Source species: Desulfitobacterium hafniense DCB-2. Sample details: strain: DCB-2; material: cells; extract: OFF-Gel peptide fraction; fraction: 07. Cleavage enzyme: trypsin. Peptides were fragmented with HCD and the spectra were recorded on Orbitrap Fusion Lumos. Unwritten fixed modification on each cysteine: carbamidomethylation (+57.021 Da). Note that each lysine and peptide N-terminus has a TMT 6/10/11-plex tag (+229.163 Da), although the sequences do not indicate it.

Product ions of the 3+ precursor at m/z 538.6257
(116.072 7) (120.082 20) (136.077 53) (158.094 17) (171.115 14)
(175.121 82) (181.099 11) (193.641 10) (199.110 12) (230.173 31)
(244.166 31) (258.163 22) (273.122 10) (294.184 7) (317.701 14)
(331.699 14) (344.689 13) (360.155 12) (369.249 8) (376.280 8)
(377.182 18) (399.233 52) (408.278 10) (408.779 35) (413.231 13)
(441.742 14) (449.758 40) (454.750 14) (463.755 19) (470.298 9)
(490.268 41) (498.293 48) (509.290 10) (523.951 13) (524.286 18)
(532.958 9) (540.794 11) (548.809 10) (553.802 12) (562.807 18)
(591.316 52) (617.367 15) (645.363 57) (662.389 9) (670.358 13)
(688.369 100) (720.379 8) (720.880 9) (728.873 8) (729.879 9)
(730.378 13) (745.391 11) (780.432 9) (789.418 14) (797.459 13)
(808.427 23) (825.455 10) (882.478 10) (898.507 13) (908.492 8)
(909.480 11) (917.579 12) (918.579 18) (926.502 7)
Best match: REFYTPTLSDR
Conf.: 99%
Modified residues: only the fixed ones
Precursor mass error: +8.7 ppm
Explained intensity: 67%
Bonds covered: 9 of 10
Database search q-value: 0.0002
Protein match: Glycine betaine methyltransferase (mtgB, Q24SP7)
Taxon: Desulfitobacterium hafniense
Neutral mass: 1612.855 Da
Order taken from the database: S9-D10
Peak identities:
175.121: y1
377.182: y3
490.268: y4
591.316: y5
688.369: y6
344.689: y6++
789.418: y7
193.641: b1++
258.163: b2++
662.389: b3
331.699: b3++
825.455: b4
413.231: b4++
926.502: b5
463.755: b5++
562.807: b7++
720.379: b10++
158.094: y1-NH3
273.122: y2-NH3
360.155: y3-NH3
670.358: y6-H2O
498.293: b2-NH3
645.363: b3-NH3
808.427: b4-NH3
908.492: b5-H2O
909.480: b5-NH3
454.750: b5-H2O++
553.802: b7-H2O++
797.459: a4
898.507: a5
171.115: int TP-CO
181.099: int TP-H2O
199.110: int TP
120.082: imm. F
136.077: imm. Y
230.173: whole tag
720.880: b10++ isotope